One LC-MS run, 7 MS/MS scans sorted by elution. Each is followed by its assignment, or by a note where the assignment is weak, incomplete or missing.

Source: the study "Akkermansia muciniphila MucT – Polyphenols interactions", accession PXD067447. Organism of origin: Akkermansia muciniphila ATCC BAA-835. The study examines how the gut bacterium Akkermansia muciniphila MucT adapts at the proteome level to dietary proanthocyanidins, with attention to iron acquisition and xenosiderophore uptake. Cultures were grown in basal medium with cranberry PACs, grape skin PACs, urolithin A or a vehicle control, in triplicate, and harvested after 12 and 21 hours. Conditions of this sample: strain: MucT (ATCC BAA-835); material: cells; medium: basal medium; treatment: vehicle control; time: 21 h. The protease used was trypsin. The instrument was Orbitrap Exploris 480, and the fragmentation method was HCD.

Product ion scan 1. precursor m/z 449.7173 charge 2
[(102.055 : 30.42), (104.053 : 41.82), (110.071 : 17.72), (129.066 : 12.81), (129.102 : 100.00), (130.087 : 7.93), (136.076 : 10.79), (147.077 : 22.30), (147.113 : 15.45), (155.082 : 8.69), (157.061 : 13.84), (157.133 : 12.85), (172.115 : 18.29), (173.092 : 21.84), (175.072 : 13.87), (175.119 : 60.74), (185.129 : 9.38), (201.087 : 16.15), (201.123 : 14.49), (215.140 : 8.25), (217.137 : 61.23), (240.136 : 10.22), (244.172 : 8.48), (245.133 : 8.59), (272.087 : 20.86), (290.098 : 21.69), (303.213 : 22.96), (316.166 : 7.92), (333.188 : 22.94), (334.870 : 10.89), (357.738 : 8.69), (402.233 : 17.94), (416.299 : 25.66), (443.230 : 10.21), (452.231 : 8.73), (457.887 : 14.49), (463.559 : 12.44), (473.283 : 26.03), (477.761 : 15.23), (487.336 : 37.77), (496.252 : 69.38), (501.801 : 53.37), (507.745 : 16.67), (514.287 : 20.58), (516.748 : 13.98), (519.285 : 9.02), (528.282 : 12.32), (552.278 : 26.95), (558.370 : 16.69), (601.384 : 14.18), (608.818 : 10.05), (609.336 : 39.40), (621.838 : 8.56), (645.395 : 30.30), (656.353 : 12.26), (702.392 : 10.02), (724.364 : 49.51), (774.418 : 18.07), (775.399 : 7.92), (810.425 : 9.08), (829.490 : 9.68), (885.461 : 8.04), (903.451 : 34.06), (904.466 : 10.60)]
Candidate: SSDLYTGR - very strong, 99%
Modified residues: none; Explained intensity: 26%; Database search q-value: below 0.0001; Species: Akkermansia muciniphila
Ion assignments:
[(102.055 : 30.42) n/a, (104.053 : 41.82) n/a, (110.071 : 17.72) n/a, (129.066 : 12.81) n/a, (129.102 : 100.00) n/a, (130.087 : 7.93) n/a, (136.076 : 10.79) imm. Y, (147.077 : 22.30) a2, (147.113 : 15.45) n/a, (155.082 : 8.69) n/a, (157.061 : 13.84) b2-18, (157.133 : 12.85) n/a, (172.115 : 18.29) n/a, (173.092 : 21.84) n/a, (175.072 : 13.87) b2, (175.119 : 60.74) y1, (185.129 : 9.38) n/a, (201.087 : 16.15) n/a, (201.123 : 14.49) n/a, (215.140 : 8.25) n/a, (217.137 : 61.23) n/a, (240.136 : 10.22) n/a, (244.172 : 8.48) n/a, (245.133 : 8.59) n/a, (272.087 : 20.86) b3-18, (290.098 : 21.69) b3, (303.213 : 22.96) n/a, (316.166 : 7.92) n/a, (333.188 : 22.94) y3, (334.870 : 10.89) n/a, (357.738 : 8.69) n/a, (402.233 : 17.94) n/a, (416.299 : 25.66) n/a, (443.230 : 10.21) n/a, (452.231 : 8.73) n/a, (457.887 : 14.49) n/a, (463.559 : 12.44) n/a, (473.283 : 26.03) n/a, (477.761 : 15.23) n/a, (487.336 : 37.77) n/a, (496.252 : 69.38) y4, (501.801 : 53.37) n/a, (507.745 : 16.67) n/a, (514.287 : 20.58) n/a, (516.748 : 13.98) n/a, (519.285 : 9.02) n/a, (528.282 : 12.32) n/a, (552.278 : 26.95) n/a, (558.370 : 16.69) n/a, (601.384 : 14.18) n/a, (608.818 : 10.05) n/a, (609.336 : 39.40) y5, (621.838 : 8.56) n/a, (645.395 : 30.30) n/a, (656.353 : 12.26) n/a, (702.392 : 10.02) n/a, (724.364 : 49.51) y6, (774.418 : 18.07) n/a, (775.399 : 7.92) n/a, (810.425 : 9.08) n/a, (829.490 : 9.68) n/a, (885.461 : 8.04) n/a, (903.451 : 34.06) n/a, (904.466 : 10.60) n/a]

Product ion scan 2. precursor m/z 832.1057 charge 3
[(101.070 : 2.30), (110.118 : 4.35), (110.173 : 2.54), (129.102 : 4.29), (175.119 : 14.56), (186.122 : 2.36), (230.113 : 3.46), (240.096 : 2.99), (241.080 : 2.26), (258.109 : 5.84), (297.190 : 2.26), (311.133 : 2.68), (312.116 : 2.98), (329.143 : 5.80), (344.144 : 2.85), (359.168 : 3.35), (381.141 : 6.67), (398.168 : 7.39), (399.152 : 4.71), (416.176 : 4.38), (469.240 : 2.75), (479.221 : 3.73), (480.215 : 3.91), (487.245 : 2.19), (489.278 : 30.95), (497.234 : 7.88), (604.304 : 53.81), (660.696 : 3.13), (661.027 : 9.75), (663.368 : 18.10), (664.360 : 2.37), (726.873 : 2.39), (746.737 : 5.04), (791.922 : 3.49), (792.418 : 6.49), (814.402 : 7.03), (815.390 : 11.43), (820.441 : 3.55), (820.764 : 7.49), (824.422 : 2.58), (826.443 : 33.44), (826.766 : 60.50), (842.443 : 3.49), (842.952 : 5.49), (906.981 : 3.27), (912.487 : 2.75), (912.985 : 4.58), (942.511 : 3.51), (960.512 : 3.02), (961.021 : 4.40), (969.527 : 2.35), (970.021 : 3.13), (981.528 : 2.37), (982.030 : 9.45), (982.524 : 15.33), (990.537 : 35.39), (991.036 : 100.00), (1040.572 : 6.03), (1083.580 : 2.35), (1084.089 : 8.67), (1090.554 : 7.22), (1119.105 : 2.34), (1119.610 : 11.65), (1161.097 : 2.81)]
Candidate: QEASVPAKTPEELQQEELRRR - strong, 90%
Modified residues: none; Explained intensity: 32%; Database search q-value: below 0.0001; Species: Akkermansia muciniphila
Ion assignments:
[(101.070 : 2.30) a1, (110.118 : 4.35) n/a, (110.173 : 2.54) n/a, (129.102 : 4.29) n/a, (175.119 : 14.56) y1, (186.122 : 2.36) n/a, (230.113 : 3.46) a2, (240.096 : 2.99) b2-18, (241.080 : 2.26) b2-17, (258.109 : 5.84) b2, (297.190 : 2.26) int. PAK, (311.133 : 2.68) b3-18, (312.116 : 2.98) b3-17, (329.143 : 5.80) b3, (344.144 : 2.85) n/a, (359.168 : 3.35) n/a, (381.141 : 6.67) n/a, (398.168 : 7.39) b4-18, (399.152 : 4.71) b4-17, (416.176 : 4.38) b4, (469.240 : 2.75) n/a, (479.221 : 3.73) n/a, (480.215 : 3.91) n/a, (487.245 : 2.19) n/a, (489.278 : 30.95) n/a, (497.234 : 7.88) b5-18, (604.304 : 53.81) n/a, (660.696 : 3.13) n/a, (661.027 : 9.75) n/a, (663.368 : 18.10) n/a, (664.360 : 2.37) n/a, (726.873 : 2.39) n/a, (746.737 : 5.04) n/a, (791.922 : 3.49) y12^2+, (792.418 : 6.49) y12^2+ iso1, (814.402 : 7.03) n/a, (815.390 : 11.43) n/a, (820.441 : 3.55) n/a, (820.764 : 7.49) n/a, (824.422 : 2.58) n/a, (826.443 : 33.44) prec-17^3+, (826.766 : 60.50) n/a, (842.443 : 3.49) y13^2+, (842.952 : 5.49) y13^2+ iso1, (906.981 : 3.27) n/a, (912.487 : 2.75) b9, (912.985 : 4.58) n/a, (942.511 : 3.51) n/a, (960.512 : 3.02) n/a, (961.021 : 4.40) n/a, (969.527 : 2.35) y7-17, (970.021 : 3.13) n/a, (981.528 : 2.37) y16-18^2+, (982.030 : 9.45) y16-17^2+, (982.524 : 15.33) y16-17^2+ iso1, (990.537 : 35.39) y16^2+, (991.036 : 100.00) n/a, (1040.572 : 6.03) n/a, (1083.580 : 2.35) y18^2+, (1084.089 : 8.67) n/a, (1090.554 : 7.22) n/a, (1119.105 : 2.34) y19^2+, (1119.610 : 11.65) n/a, (1161.097 : 2.81) n/a]

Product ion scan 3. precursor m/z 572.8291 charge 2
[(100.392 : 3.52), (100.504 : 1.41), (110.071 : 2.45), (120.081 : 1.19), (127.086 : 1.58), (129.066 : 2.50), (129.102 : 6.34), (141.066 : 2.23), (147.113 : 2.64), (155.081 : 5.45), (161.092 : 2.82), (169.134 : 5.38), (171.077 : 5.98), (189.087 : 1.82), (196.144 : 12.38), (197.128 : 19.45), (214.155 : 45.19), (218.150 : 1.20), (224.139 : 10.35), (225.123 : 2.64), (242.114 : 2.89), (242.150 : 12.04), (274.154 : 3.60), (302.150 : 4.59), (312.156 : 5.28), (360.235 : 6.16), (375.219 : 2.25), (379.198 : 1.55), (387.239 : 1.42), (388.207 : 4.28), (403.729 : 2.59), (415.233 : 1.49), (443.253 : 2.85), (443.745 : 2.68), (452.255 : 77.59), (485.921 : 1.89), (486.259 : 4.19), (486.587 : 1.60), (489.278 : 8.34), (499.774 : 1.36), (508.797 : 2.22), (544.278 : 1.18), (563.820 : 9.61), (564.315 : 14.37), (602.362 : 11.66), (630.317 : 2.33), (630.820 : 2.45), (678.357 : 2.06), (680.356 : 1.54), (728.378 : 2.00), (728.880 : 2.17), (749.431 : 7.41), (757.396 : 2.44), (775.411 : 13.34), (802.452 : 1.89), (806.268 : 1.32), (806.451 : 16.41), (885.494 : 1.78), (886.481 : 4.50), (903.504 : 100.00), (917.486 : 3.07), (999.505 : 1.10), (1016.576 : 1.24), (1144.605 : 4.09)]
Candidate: QLPGFLEGRK - very strong, 99%
Modified residues: none; Explained intensity: 74%; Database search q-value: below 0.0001; Species: Akkermansia muciniphila
Ion assignments:
[(100.392 : 3.52) n/a, (100.504 : 1.41) n/a, (110.071 : 2.45) n/a, (120.081 : 1.19) imm. F, (127.086 : 1.58) int. PG-28, (129.066 : 2.50) n/a, (129.102 : 6.34) y1-18, (141.066 : 2.23) n/a, (147.113 : 2.64) y1, (155.081 : 5.45) int. PG, (161.092 : 2.82) n/a, (169.134 : 5.38) n/a, (171.077 : 5.98) n/a, (189.087 : 1.82) n/a, (196.144 : 12.38) n/a, (197.128 : 19.45) n/a, (214.155 : 45.19) a2, (218.150 : 1.20) n/a, (224.139 : 10.35) b2-18, (225.123 : 2.64) b2-17, (242.114 : 2.89) n/a, (242.150 : 12.04) b2, (274.154 : 3.60) n/a, (302.150 : 4.59) int. PGF, (312.156 : 5.28) n/a, (360.235 : 6.16) y3, (375.219 : 2.25) y6^2+, (379.198 : 1.55) b4-17, (387.239 : 1.42) n/a, (388.207 : 4.28) n/a, (403.729 : 2.59) y7^2+, (415.233 : 1.49) int. LPGF, (443.253 : 2.85) y8-18^2+, (443.745 : 2.68) y8-17^2+, (452.255 : 77.59) y8^2+, (485.921 : 1.89) n/a, (486.259 : 4.19) n/a, (486.587 : 1.60) n/a, (489.278 : 8.34) y4, (499.774 : 1.36) b9^2+, (508.797 : 2.22) y9^2+, (544.278 : 1.18) int. PGFLE, (563.820 : 9.61) prec-18^2+, (564.315 : 14.37) prec-17^2+, (602.362 : 11.66) y5, (630.317 : 2.33) n/a, (630.820 : 2.45) n/a, (678.357 : 2.06) n/a, (680.356 : 1.54) n/a, (728.378 : 2.00) n/a, (728.880 : 2.17) n/a, (749.431 : 7.41) y6, (757.396 : 2.44) n/a, (775.411 : 13.34) n/a, (802.452 : 1.89) n/a, (806.268 : 1.32) n/a, (806.451 : 16.41) y7, (885.494 : 1.78) y8-18, (886.481 : 4.50) y8-17, (903.504 : 100.00) y8, (917.486 : 3.07) n/a, (999.505 : 1.10) n/a, (1016.576 : 1.24) n/a, (1144.605 : 4.09) n/a]

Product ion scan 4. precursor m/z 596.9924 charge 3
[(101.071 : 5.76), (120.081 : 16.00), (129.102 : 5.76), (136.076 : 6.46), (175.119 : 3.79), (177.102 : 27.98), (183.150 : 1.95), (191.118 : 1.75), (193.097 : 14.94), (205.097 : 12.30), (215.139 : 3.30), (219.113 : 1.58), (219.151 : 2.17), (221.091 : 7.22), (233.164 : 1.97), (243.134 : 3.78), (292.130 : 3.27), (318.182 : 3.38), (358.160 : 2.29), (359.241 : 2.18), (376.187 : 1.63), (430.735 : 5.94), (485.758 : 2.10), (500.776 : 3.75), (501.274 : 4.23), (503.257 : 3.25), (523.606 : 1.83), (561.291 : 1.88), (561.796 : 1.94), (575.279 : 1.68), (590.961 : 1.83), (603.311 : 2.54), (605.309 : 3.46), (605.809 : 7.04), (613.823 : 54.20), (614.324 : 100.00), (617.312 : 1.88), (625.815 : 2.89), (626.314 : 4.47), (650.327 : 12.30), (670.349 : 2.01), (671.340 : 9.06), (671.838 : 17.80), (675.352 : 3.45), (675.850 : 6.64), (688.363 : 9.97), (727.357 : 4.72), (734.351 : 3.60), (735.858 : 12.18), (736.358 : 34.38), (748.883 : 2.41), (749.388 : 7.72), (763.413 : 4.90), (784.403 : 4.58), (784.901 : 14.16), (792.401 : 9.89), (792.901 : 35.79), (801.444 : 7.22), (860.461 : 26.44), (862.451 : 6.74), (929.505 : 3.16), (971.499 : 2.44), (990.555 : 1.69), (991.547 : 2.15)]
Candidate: TGGGKSSLLQPLFEQAR - very strong, 99%
Modified residues: none; Explained intensity: 20%; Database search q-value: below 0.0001; Species: Akkermansia muciniphila
Ion assignments:
[(101.071 : 5.76) imm. Q, (120.081 : 16.00) imm. F, (129.102 : 5.76) n/a, (136.076 : 6.46) n/a, (175.119 : 3.79) y1, (177.102 : 27.98) n/a, (183.150 : 1.95) n/a, (191.118 : 1.75) n/a, (193.097 : 14.94) n/a, (205.097 : 12.30) n/a, (215.139 : 3.30) n/a, (219.113 : 1.58) n/a, (219.151 : 2.17) n/a, (221.091 : 7.22) n/a, (233.164 : 1.97) n/a, (243.134 : 3.78) n/a, (292.130 : 3.27) n/a, (318.182 : 3.38) n/a, (358.160 : 2.29) n/a, (359.241 : 2.18) n/a, (376.187 : 1.63) n/a, (430.735 : 5.94) y7^2+, (485.758 : 2.10) y8-18^2+, (500.776 : 3.75) n/a, (501.274 : 4.23) n/a, (503.257 : 3.25) y4, (523.606 : 1.83) n/a, (561.291 : 1.88) n/a, (561.796 : 1.94) n/a, (575.279 : 1.68) b7, (590.961 : 1.83) n/a, (603.311 : 2.54) n/a, (605.309 : 3.46) n/a, (605.809 : 7.04) n/a, (613.823 : 54.20) n/a, (614.324 : 100.00) n/a, (617.312 : 1.88) n/a, (625.815 : 2.89) n/a, (626.314 : 4.47) n/a, (650.327 : 12.30) y5, (670.349 : 2.01) b8-18, (671.340 : 9.06) b8-17, (671.838 : 17.80) n/a, (675.352 : 3.45) n/a, (675.850 : 6.64) n/a, (688.363 : 9.97) b8, (727.357 : 4.72) n/a, (734.351 : 3.60) n/a, (735.858 : 12.18) n/a, (736.358 : 34.38) n/a, (748.883 : 2.41) n/a, (749.388 : 7.72) n/a, (763.413 : 4.90) y6, (784.403 : 4.58) n/a, (784.901 : 14.16) n/a, (792.401 : 9.89) n/a, (792.901 : 35.79) n/a, (801.444 : 7.22) b9, (860.461 : 26.44) y7, (862.451 : 6.74) n/a, (929.505 : 3.16) b10, (971.499 : 2.44) y8-17, (990.555 : 1.69) n/a, (991.547 : 2.15) n/a]
Looks chimeric with: GYAFVEMKKMEDAIR, charge 3, m/z 596.63; its peaks: b2 221.091, b3 292.130, y3 359.241, y5 603.311, y6 734.351, y7 862.451

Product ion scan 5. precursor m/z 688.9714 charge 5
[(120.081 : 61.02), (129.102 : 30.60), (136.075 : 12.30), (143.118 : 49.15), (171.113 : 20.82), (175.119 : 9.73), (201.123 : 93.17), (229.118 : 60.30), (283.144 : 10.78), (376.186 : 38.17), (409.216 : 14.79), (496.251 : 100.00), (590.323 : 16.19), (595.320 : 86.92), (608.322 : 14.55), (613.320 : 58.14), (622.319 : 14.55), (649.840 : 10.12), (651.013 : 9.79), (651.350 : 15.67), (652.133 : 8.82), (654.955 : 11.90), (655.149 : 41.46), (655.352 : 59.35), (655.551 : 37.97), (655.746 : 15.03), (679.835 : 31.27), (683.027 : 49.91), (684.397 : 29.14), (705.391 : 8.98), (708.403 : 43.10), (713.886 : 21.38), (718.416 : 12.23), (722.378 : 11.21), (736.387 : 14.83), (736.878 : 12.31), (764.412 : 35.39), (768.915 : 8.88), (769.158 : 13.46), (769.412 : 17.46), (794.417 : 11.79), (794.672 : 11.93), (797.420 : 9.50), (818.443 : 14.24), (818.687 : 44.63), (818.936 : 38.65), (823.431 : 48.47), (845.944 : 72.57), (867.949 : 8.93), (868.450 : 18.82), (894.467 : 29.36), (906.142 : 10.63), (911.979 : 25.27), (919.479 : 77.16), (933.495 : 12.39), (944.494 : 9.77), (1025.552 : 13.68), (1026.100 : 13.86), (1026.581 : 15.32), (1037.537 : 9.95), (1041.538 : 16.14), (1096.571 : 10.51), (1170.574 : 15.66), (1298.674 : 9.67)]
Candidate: GIPTMILVDKDGKPIQSSQNMEQLVKAIGSSR - weak, 60%
Ion assignments:
[(120.081 : 61.02) n/a, (129.102 : 30.60) n/a, (136.075 : 12.30) n/a, (143.118 : 49.15) a2, (171.113 : 20.82) b2, (175.119 : 9.73) y1, (201.123 : 93.17) n/a, (229.118 : 60.30) n/a, (283.144 : 10.78) n/a, (376.186 : 38.17) n/a, (409.216 : 14.79) n/a, (496.251 : 100.00) n/a, (590.323 : 16.19) y6, (595.320 : 86.92) b6-18, (608.322 : 14.55) n/a, (613.320 : 58.14) n/a, (622.319 : 14.55) n/a, (649.840 : 10.12) n/a, (651.013 : 9.79) n/a, (651.350 : 15.67) y12-17^2+, (652.133 : 8.82) n/a, (654.955 : 11.90) n/a, (655.149 : 41.46) n/a, (655.352 : 59.35) n/a, (655.551 : 37.97) n/a, (655.746 : 15.03) n/a, (679.835 : 31.27) n/a, (683.027 : 49.91) n/a, (684.397 : 29.14) n/a, (705.391 : 8.98) n/a, (708.403 : 43.10) b7-18, (713.886 : 21.38) n/a, (718.416 : 12.23) y7, (722.378 : 11.21) n/a, (736.387 : 14.83) n/a, (736.878 : 12.31) n/a, (764.412 : 35.39) n/a, (768.915 : 8.88) n/a, (769.158 : 13.46) n/a, (769.412 : 17.46) n/a, (794.417 : 11.79) n/a, (794.672 : 11.93) n/a, (797.420 : 9.50) n/a, (818.443 : 14.24) n/a, (818.687 : 44.63) n/a, (818.936 : 38.65) n/a, (823.431 : 48.47) n/a, (845.944 : 72.57) n/a, (867.949 : 8.93) y16^2+, (868.450 : 18.82) n/a, (894.467 : 29.36) n/a, (906.142 : 10.63) n/a, (911.979 : 25.27) n/a, (919.479 : 77.16) n/a, (933.495 : 12.39) n/a, (944.494 : 9.77) n/a, (1025.552 : 13.68) n/a, (1026.100 : 13.86) n/a, (1026.581 : 15.32) n/a, (1037.537 : 9.95) n/a, (1041.538 : 16.14) n/a, (1096.571 : 10.51) n/a, (1170.574 : 15.66) n/a, (1298.674 : 9.67) n/a]
Looks chimeric with: DLFYTKKEFADLVSYAR, charge 3, m/z 689.36; its peaks: b2 229.118, b3 376.186, y3 409.216, y4 496.251, y7 823.431, y8 894.467, y9 1041.538, y10 1170.574, y11 1298.674

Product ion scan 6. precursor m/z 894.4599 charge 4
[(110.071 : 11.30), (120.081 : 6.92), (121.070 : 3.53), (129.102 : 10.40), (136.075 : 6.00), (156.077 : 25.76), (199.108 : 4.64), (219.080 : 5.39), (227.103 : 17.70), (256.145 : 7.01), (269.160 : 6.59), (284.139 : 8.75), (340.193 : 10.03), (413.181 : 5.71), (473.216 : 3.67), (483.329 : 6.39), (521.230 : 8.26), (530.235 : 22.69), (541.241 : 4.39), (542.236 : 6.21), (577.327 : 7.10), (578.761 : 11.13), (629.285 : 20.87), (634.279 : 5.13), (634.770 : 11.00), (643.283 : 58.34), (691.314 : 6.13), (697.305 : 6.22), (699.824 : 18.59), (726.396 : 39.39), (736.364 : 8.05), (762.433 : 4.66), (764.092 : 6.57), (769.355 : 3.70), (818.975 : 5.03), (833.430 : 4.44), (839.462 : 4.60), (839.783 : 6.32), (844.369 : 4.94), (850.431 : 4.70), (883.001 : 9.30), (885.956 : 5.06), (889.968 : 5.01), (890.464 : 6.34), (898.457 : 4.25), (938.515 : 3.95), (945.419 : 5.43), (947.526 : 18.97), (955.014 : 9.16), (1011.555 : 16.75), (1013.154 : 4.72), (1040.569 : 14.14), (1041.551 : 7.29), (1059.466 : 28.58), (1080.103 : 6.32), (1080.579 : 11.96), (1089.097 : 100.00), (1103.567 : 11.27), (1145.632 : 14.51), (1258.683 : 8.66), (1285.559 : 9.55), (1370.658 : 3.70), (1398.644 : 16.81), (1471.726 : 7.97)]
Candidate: TTHYGHFTNPELPWEQLDETRLASLKQLLH - strong, 90%
Modified residues: none; Explained intensity: 78%; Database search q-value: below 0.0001; Species: Akkermansia muciniphila
Ion assignments:
[(110.071 : 11.30) imm. H, (120.081 : 6.92) imm. F, (121.070 : 3.53) n/a, (129.102 : 10.40) n/a, (136.075 : 6.00) imm. Y, (156.077 : 25.76) y1, (199.108 : 4.64) int. PE-28, (219.080 : 5.39) n/a, (227.103 : 17.70) int. PE, (256.145 : 7.01) int. PW-28, (269.160 : 6.59) y2, (284.139 : 8.75) int. PW, (340.193 : 10.03) n/a, (413.181 : 5.71) int. PWE, (473.216 : 3.67) b8^2+, (483.329 : 6.39) int. LKQL, (521.230 : 8.26) b9-18^2+, (530.235 : 22.69) b9^2+, (541.241 : 4.39) int. PWEQ, (542.236 : 6.21) b5-18, (577.327 : 7.10) n/a, (578.761 : 11.13) b10^2+, (629.285 : 20.87) n/a, (634.279 : 5.13) b11-18^2+, (634.770 : 11.00) b11-17^2+, (643.283 : 58.34) b11^2+, (691.314 : 6.13) b12-17^2+, (697.305 : 6.22) b6, (699.824 : 18.59) b12^2+, (726.396 : 39.39) y18^3+, (736.364 : 8.05) n/a, (762.433 : 4.66) y13^2+, (764.092 : 6.57) y19^3+, (769.355 : 3.70) int. PWEQLD, (818.975 : 5.03) y14^2+, (833.430 : 4.44) n/a, (839.462 : 4.60) y21^3+, (839.783 : 6.32) n/a, (844.369 : 4.94) b7, (850.431 : 4.70) n/a, (883.001 : 9.30) y15^2+, (885.956 : 5.06) n/a, (889.968 : 5.01) n/a, (890.464 : 6.34) n/a, (898.457 : 4.25) n/a, (938.515 : 3.95) y16-18^2+, (945.419 : 5.43) b8, (947.526 : 18.97) y16^2+, (955.014 : 9.16) n/a, (1011.555 : 16.75) n/a, (1013.154 : 4.72) n/a, (1040.569 : 14.14) y17^2+, (1041.551 : 7.29) n/a, (1059.466 : 28.58) b9, (1080.103 : 6.32) n/a, (1080.579 : 11.96) y18-17^2+, (1089.097 : 100.00) y18^2+, (1103.567 : 11.27) n/a, (1145.632 : 14.51) y19^2+, (1258.683 : 8.66) y21^2+, (1285.559 : 9.55) b11, (1370.658 : 3.70) a12, (1398.644 : 16.81) b12, (1471.726 : 7.97) n/a]

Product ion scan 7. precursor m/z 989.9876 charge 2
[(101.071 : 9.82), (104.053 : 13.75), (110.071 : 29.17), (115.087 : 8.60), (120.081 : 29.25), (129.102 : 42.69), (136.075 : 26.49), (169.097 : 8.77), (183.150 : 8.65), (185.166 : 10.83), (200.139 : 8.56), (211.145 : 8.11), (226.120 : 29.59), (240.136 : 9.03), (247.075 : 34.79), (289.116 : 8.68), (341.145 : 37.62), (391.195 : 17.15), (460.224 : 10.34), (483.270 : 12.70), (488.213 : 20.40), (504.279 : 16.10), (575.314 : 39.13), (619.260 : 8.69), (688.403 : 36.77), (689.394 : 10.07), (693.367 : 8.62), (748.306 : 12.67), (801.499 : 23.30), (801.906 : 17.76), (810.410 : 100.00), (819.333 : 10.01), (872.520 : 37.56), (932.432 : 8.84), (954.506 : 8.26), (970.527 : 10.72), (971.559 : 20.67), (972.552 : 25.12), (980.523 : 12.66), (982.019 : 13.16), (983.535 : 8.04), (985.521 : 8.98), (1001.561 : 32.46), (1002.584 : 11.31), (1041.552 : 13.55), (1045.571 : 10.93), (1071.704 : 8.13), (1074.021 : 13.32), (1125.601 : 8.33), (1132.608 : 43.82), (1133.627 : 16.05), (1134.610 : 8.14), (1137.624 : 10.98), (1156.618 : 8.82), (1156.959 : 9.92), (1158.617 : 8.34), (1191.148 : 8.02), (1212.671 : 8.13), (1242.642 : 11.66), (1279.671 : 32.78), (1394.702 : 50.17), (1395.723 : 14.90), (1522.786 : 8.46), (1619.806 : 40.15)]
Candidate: MDIPQDFMEAILALRTD - very strong, 99%
Modified residues: none; Explained intensity: 56%; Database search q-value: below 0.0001; Species: Akkermansia muciniphila
Ion assignments:
[(101.071 : 9.82) imm. Q, (104.053 : 13.75) imm. M, (110.071 : 29.17) n/a, (115.087 : 8.60) n/a, (120.081 : 29.25) imm. F, (129.102 : 42.69) n/a, (136.075 : 26.49) n/a, (169.097 : 8.77) n/a, (183.150 : 8.65) int. IP-28, (185.166 : 10.83) n/a, (200.139 : 8.56) n/a, (211.145 : 8.11) int. IP, (226.120 : 29.59) int. PQ, (240.136 : 9.03) n/a, (247.075 : 34.79) b2, (289.116 : 8.68) n/a, (341.145 : 37.62) int. PQD, (391.195 : 17.15) y3, (460.224 : 10.34) n/a, (483.270 : 12.70) n/a, (488.213 : 20.40) int. PQDF, (504.279 : 16.10) y4, (575.314 : 39.13) y5, (619.260 : 8.69) int. PQDFM, (688.403 : 36.77) y6, (689.394 : 10.07) n/a, (693.367 : 8.62) n/a, (748.306 : 12.67) n/a, (801.499 : 23.30) n/a, (801.906 : 17.76) y14-17^2+, (810.410 : 100.00) y14^2+, (819.333 : 10.01) n/a, (872.520 : 37.56) y8, (932.432 : 8.84) n/a, (954.506 : 8.26) n/a, (970.527 : 10.72) n/a, (971.559 : 20.67) n/a, (972.552 : 25.12) n/a, (980.523 : 12.66) n/a, (982.019 : 13.16) n/a, (983.535 : 8.04) n/a, (985.521 : 8.98) n/a, (1001.561 : 32.46) y9, (1002.584 : 11.31) n/a, (1041.552 : 13.55) n/a, (1045.571 : 10.93) n/a, (1071.704 : 8.13) n/a, (1074.021 : 13.32) n/a, (1125.601 : 8.33) n/a, (1132.608 : 43.82) y10, (1133.627 : 16.05) n/a, (1134.610 : 8.14) n/a, (1137.624 : 10.98) n/a, (1156.618 : 8.82) n/a, (1156.959 : 9.92) n/a, (1158.617 : 8.34) n/a, (1191.148 : 8.02) n/a, (1212.671 : 8.13) n/a, (1242.642 : 11.66) n/a, (1279.671 : 32.78) y11, (1394.702 : 50.17) y12, (1395.723 : 14.90) n/a, (1522.786 : 8.46) y13, (1619.806 : 40.15) y14]